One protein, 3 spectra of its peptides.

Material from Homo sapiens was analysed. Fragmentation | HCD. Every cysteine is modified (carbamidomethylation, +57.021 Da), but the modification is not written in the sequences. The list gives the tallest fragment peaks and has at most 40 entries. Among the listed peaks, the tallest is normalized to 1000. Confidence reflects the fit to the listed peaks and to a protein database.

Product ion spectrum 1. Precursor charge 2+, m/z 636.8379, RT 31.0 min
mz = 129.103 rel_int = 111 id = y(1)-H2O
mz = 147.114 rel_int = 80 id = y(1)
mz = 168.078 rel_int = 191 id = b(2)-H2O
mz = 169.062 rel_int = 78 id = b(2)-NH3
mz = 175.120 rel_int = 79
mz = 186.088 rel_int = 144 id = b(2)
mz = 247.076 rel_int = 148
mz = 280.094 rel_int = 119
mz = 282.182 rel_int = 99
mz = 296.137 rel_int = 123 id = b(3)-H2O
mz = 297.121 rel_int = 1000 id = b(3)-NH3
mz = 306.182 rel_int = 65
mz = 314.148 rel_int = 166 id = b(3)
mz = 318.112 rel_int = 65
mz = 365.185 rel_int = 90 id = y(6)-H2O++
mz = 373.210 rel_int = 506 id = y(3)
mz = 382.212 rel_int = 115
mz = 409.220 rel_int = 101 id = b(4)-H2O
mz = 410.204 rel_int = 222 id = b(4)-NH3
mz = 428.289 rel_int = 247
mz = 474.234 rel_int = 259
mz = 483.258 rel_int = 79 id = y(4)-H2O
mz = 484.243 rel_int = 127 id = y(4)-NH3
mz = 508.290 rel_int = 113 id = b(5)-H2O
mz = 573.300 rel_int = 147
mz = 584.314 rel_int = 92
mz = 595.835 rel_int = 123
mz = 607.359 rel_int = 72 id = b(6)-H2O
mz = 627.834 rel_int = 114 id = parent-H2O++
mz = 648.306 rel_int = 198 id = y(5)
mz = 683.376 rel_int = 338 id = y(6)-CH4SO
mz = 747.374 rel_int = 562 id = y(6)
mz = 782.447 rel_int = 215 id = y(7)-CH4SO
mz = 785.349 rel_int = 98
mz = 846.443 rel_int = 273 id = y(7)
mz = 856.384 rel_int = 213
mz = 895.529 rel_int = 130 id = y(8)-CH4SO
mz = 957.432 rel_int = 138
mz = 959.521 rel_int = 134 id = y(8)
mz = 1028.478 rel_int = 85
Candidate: QGQLVVM[+15.9949]QPEK [0.99]

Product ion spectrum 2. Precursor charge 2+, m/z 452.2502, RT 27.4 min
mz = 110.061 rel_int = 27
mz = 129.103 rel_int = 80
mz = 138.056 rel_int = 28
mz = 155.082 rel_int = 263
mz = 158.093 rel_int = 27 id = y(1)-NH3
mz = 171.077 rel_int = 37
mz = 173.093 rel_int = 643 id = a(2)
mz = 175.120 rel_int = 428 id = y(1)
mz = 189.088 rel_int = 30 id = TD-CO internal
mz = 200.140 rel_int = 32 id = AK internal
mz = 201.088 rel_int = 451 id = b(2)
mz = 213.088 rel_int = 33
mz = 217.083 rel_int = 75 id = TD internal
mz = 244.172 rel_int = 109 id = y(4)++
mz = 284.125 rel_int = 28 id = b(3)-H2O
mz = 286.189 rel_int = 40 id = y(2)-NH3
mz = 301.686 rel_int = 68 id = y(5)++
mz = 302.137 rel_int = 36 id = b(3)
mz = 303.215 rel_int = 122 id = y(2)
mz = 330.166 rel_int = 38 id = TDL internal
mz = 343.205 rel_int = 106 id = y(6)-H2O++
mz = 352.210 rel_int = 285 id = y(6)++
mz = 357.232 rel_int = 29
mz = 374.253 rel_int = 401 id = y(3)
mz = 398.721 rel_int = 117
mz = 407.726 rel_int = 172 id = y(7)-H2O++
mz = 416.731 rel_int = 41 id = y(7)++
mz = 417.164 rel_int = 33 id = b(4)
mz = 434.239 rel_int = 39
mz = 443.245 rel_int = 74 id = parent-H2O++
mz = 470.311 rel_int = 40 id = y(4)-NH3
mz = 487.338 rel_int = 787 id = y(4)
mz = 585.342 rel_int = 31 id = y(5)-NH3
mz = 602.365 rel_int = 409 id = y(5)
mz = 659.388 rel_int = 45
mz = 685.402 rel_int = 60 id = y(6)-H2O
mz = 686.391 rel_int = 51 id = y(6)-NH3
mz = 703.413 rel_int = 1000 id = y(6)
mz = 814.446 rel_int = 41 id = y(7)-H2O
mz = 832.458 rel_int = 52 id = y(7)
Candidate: AETDLAKR [0.99]

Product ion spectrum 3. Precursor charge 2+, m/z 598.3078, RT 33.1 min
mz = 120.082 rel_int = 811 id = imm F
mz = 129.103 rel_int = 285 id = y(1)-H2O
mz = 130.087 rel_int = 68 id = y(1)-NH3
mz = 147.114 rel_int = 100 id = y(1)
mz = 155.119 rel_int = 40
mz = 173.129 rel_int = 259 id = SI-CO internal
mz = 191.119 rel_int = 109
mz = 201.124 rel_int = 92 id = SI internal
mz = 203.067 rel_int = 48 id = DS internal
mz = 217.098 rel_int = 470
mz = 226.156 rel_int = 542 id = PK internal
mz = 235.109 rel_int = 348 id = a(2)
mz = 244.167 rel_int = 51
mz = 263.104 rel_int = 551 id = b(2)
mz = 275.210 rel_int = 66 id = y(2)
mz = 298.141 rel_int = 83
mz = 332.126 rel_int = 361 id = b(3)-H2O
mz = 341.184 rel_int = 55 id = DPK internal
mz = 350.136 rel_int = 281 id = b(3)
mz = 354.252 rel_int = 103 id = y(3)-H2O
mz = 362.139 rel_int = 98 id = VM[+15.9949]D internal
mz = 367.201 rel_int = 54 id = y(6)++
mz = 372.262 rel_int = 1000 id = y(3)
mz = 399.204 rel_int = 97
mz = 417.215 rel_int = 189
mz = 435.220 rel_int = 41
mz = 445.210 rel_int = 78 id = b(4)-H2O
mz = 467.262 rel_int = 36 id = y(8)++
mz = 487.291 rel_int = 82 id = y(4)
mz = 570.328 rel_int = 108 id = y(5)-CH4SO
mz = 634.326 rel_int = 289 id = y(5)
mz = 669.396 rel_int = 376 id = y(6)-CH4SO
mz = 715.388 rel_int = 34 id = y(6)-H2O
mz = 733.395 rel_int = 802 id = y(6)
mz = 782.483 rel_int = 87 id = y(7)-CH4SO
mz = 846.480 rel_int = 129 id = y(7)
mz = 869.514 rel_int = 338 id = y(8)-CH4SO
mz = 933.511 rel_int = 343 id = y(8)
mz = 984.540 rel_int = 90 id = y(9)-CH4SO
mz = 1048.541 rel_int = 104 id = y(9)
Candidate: FDSIVM[+15.9949]DPKK [0.99]

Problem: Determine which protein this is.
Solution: Protein disulfide-isomerase A4 (PDIA4, P13667).

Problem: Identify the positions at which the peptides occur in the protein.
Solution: AETDLAKR (239-246), QGQLVVMQPEK (352-362), FDSIVMDPKK (535-544).

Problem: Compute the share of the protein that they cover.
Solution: That is 29 of 645 residues, so 4%.